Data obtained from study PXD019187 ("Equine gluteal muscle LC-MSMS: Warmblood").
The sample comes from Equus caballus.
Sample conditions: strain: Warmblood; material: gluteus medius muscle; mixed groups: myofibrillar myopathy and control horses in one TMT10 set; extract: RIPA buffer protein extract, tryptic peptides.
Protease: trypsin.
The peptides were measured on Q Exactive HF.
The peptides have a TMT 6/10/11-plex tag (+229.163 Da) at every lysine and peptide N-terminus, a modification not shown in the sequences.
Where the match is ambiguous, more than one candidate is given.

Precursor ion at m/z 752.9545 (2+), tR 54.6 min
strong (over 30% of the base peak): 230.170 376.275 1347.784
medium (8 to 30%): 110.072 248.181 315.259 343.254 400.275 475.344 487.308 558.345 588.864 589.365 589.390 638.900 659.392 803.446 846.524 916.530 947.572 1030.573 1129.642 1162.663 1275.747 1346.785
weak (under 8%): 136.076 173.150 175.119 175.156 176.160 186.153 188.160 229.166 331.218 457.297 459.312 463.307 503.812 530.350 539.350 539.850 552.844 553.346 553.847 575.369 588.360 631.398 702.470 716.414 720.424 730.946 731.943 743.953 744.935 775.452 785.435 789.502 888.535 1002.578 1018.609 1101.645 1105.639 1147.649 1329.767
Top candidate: LGSATGSINVK (prob. 99%)
Molecular formula: C60[13C]8H119N15[15N]2O20
Cleavages seen: 10 of 10
Fragment annotation:
230.17: cleaved tag
315.26: a1
343.25: b1
376.28: y1
400.28: b2
459.31: a3
475.34: y2
487.31: b3
530.35: a4
558.35: b4
589.39: y3
631.40: a5
659.39: b5
702.47: y4
716.41: b6
743.95: p-H2O++
775.45: a7
785.44: b7-H2O
789.50: y5
803.45: b7
846.52: y6
888.54: a8
916.53: b8
947.57: y7
1002.58: a9
1018.61: y8
1030.57: b9
1101.65: a10
1105.64: y9
1129.64: b10
1162.66: y10